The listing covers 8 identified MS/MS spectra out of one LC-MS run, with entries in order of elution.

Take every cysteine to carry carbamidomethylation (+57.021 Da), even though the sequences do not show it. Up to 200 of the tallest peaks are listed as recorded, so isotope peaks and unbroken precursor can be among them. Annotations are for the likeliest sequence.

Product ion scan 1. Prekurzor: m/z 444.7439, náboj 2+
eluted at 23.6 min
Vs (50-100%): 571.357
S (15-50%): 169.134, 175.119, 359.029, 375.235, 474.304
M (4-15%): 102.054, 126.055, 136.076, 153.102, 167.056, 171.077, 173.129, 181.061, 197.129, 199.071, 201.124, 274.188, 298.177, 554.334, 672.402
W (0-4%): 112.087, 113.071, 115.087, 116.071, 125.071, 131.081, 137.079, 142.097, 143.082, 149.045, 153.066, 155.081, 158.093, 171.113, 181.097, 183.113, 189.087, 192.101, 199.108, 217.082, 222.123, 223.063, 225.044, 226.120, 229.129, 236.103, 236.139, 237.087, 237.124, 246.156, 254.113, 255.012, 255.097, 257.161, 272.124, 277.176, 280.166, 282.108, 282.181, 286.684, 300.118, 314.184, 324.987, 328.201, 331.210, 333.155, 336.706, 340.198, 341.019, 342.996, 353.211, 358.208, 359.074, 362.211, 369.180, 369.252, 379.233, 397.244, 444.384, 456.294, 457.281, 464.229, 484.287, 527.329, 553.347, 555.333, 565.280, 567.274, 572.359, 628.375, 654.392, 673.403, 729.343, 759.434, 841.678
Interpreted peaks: a1 (102.054), imm. R-NH3 (112.087), y1-NH3 (158.093), int. PV-CO (169.134), int. TP-CO (171.113), int. VT-CO (173.129), y1 (175.119), int. TP-H2O (181.097), int. VT-H2O (183.113), a2 (189.087), int. PV (197.129), b2-H2O (199.071), int. TP (199.108), int. VT (201.124), b2 (217.082), y2-NH3 (257.161), y2 (274.188), y5-H2O^2 (277.176), int. TPV-H2O (280.166), int. TPV (298.177), b3-H2O (300.118), y6^2 (336.706), y3-NH3 (358.208), y3 (375.235), int. PVTV (397.244), y4-H2O (456.294), y4-NH3 (457.281), y4 (474.304), y5-H2O (553.347), y5-NH3 (554.334), y5-NH3 M+1 (555.333), y5 (571.357), y5 M+1 (572.359), y6-H2O (654.392), y6 (672.402), y6 M+1 (673.403), y7 (759.434)
Candidate: ESTPVTVR
Confidence: 99%
Other candidates: none

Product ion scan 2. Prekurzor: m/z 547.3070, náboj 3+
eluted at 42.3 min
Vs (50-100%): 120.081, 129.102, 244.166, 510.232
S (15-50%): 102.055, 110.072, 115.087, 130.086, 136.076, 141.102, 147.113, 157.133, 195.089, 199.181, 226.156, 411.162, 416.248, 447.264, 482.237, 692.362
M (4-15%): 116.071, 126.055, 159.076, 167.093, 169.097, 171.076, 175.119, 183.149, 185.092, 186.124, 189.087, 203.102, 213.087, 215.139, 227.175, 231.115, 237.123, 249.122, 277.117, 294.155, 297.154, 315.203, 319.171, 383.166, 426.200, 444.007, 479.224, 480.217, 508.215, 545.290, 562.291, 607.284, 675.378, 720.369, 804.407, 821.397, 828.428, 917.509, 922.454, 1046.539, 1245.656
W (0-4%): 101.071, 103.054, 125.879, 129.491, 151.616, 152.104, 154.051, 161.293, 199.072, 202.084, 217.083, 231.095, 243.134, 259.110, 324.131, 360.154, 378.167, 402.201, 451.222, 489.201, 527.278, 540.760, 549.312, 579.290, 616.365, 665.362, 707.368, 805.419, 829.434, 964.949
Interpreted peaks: imm. Q (101.071), imm. E (102.055), y1 (175.119), a2 (199.181), b2 (227.175), y3 (319.171), y4 (447.264), y5 (562.291), y10-NH3^2 (579.290), y6 (675.378), y13^2 (707.368), y7 (804.407), y8 (917.509), y9 (1046.539), y11 (1245.656)
Candidate: LIAPAQEIEIDKSGR
Confidence: 90%
Other candidates: none
Probable co-eluting peptide: SEGHVPLTEFETAPK/3 at m/z 547.94, with y1 (147.113), b2 (217.083), y2 (244.166), y3 (315.203), b4 (411.162), y4 (416.248), b5 (510.232), y5 (545.290), b6 (607.284), y6 (692.362), b7 (720.369), y7 (821.397), y8 (922.454)

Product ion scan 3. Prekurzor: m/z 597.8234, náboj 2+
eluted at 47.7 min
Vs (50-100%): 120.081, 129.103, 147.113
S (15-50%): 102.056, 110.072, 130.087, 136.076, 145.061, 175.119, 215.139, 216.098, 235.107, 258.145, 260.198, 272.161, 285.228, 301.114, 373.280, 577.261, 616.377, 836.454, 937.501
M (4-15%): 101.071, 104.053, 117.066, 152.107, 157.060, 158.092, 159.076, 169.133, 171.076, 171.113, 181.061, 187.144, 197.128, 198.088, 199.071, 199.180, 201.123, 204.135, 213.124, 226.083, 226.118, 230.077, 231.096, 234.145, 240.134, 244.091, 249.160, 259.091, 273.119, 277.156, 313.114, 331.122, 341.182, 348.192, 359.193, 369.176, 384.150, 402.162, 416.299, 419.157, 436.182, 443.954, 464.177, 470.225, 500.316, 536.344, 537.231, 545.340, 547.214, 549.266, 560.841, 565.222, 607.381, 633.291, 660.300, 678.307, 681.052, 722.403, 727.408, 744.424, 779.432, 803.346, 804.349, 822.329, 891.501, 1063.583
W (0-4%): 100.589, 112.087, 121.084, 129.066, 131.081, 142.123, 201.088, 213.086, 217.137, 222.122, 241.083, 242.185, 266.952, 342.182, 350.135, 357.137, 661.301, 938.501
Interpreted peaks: a2 (117.066), y1-H2O (129.103), y1-NH3 (130.087), imm. Y (136.076), b2 (145.061), y1 (147.113), int. TGG-H2O (198.088), int. TGG (216.098), int. GGD (230.077), b3-H2O (240.134), y2-H2O (242.185), int. GDA (244.091), b3 (258.145), y2 (260.198), int. GLT (272.161), int. GGDA (301.114), int. TGGD (331.122), b4-H2O (341.182), int. AYL (348.192), int. DAY (350.135), b4 (359.193), y3 (373.280), y4 (536.344), y5 (607.381), y6 (722.403), y7 (779.432), y8 (836.454), y9 (937.501), y9 M+1 (938.501)
Candidate: SGLTGGDAYLLK
Confidence: 99%
Other candidates: none
Probable co-eluting peptide: EKEEVITAFQAELKR/3 at m/z 597.66, with y1 (175.119), y3 (416.299), y4 (545.340), y5 (616.377), y7 (891.501), y9 (1063.583)

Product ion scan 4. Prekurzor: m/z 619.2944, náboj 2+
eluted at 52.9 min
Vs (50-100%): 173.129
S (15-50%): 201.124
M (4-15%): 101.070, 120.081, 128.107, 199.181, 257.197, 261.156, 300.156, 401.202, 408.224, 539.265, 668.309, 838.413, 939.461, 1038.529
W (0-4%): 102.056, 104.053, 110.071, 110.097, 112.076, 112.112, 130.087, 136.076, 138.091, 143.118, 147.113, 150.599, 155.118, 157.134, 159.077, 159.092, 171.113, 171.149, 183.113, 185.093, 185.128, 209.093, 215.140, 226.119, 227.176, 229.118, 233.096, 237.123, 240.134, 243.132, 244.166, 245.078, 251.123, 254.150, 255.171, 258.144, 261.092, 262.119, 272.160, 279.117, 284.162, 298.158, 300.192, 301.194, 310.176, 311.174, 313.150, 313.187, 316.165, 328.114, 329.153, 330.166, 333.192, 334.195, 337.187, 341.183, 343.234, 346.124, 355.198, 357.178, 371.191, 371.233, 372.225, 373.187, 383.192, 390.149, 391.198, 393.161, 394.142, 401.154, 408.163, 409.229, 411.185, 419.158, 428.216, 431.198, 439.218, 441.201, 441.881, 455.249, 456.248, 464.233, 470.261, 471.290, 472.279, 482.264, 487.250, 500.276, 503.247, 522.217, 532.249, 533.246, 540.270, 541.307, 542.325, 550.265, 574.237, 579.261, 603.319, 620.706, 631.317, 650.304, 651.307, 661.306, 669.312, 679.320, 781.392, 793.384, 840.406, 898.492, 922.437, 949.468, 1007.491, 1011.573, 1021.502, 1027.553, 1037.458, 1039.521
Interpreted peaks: imm. E (102.056), imm. M (104.053), y1-NH3 (130.087), y1 (147.113), imm. W (159.092), a2 (173.129), b2-H2O (183.113), b2 (201.124), int. TI (215.140), int. ID (229.118), int. DE (245.078), y2-NH3 (316.165), int. DET-H2O (328.114), int. TID (330.166), y2 (333.192), y2 M+1 (334.195), int. DET (346.124), y3 (464.233), y4 (579.261), y7 (922.437), y8 (1037.458)
Candidate: TVDETIDMWK
Confidence: 90%
Other candidates: none
Probable co-eluting peptide: TVVTGIEMFNK/2 at m/z 619.83, with y2 (261.156), b3 (300.192), y3 (408.224), y4 (539.265), y5 (668.309), y6 (781.392), y7 (838.413), y8 (939.461), y9 (1038.529)

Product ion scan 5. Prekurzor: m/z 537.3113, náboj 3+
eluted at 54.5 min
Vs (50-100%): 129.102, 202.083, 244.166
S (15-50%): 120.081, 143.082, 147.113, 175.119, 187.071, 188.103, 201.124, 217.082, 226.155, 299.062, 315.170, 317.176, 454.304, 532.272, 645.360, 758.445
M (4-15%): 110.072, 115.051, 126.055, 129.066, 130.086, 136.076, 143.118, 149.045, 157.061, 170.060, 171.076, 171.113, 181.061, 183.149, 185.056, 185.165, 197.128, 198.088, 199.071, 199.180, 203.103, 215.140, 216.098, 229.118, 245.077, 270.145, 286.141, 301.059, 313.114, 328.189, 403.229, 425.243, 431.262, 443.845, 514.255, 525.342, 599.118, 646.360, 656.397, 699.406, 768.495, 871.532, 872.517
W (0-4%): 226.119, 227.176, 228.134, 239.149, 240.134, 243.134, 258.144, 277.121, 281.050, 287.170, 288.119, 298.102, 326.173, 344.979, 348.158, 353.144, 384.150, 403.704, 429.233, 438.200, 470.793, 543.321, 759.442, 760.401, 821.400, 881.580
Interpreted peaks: y1-H2O (129.102), y1-NH3 (130.086), y1 (147.113), a2 (188.103), b2-H2O (198.088), b2-NH3 (199.071), b2 (216.098), y2-H2O (226.155), y2 (244.166), int. DAV (286.141), int. TDA (288.119), b3-H2O (313.114), int. VLD (328.189), b4-H2O (384.150), int. LDIS (429.233), y4 (454.304), y7 (768.495), y8 (881.580)
Candidate: NTDAVLDISKVPIPK
Confidence: 90%
Other candidates: none

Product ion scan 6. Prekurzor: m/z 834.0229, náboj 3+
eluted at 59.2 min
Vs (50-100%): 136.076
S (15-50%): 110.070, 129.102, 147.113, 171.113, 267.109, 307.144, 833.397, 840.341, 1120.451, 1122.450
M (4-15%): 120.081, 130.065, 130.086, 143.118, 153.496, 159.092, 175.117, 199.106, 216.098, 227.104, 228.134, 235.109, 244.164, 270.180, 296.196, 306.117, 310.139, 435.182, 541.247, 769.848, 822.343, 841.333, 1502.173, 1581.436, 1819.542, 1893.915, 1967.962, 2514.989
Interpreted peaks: imm. H (110.070), imm. F (120.081), y1-H2O (129.102), y1-NH3 (130.086), imm. Y (136.076), y1 (147.113), imm. W (159.092), int. PE-CO (199.106), int. TN (216.098), int. PE (227.104), int. SF (235.109), b2 (267.109), y2 (307.144), b3-H2O (435.182), y4 (541.247), b6-H2O (822.343), b6 (840.341), y9 (1120.451)
Candidate: HEWWSNPETNVGEYTESFCK
Confidence: 90%
Other candidates: none

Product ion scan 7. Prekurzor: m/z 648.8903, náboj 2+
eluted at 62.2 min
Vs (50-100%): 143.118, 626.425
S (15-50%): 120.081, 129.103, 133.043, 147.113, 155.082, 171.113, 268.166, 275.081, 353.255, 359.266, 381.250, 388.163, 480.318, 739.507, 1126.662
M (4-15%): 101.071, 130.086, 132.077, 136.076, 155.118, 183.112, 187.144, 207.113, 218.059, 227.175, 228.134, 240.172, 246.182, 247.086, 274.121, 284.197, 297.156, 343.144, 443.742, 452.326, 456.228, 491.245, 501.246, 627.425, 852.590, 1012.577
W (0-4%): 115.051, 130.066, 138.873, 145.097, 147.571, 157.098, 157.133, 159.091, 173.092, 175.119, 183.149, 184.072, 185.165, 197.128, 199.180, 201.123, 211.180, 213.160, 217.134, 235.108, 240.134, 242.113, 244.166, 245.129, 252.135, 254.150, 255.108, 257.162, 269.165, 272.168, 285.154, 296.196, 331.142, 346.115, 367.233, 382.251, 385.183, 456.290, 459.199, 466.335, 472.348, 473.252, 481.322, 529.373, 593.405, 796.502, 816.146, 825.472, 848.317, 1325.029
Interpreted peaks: y1-H2O (129.103), y1-NH3 (130.086), imm. C(cam) (133.043), a2 (143.118), y1 (147.113), b2 (171.113), b3 (228.134), y2 (246.182), a4 (257.162), int. LPG (268.166), int. GGC (275.081), int. GIL (284.197), b4 (285.154), int. GCL (331.142), y3 (359.266), int. LLPG (381.250), int. LLPG M+1 (382.251), int. GGCL (388.163), y4 (472.348), int. PGILV (480.318), int. PGILV M+1 (481.322), y5 (529.373), y6 (626.425), y6 M+1 (627.425), y7 (739.507), y8 (852.590), y11 (1126.662)
Candidate: AVGGCLLPGILVK
Confidence: 99%
Other candidates: none

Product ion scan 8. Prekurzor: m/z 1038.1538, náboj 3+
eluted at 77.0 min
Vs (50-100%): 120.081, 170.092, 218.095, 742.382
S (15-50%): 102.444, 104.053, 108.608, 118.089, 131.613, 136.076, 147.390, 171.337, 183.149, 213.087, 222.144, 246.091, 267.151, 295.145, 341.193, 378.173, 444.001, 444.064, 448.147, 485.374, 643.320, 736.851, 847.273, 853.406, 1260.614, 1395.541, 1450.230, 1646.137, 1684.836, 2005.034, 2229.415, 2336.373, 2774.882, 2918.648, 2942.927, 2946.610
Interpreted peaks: imm. M (104.053), imm. F (120.081), imm. Y (136.076), a2 (218.095), b2 (246.091), y3 (341.193), b4 (448.147), y7 (643.320), y14^2 (736.851), y8 (742.382), y9-NH3 (853.406), y12 (1260.614)
Candidate: NMSDVFFTEMDIPLPDYNLQVGSGTHGK
Confidence: 90%
Other candidates: none

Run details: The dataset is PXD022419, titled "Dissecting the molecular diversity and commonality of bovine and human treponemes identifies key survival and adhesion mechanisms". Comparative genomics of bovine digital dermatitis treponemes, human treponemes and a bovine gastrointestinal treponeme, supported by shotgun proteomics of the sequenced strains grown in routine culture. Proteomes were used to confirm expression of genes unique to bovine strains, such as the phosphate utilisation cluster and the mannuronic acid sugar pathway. Digestion: trypsin. Spectra from Q Exactive.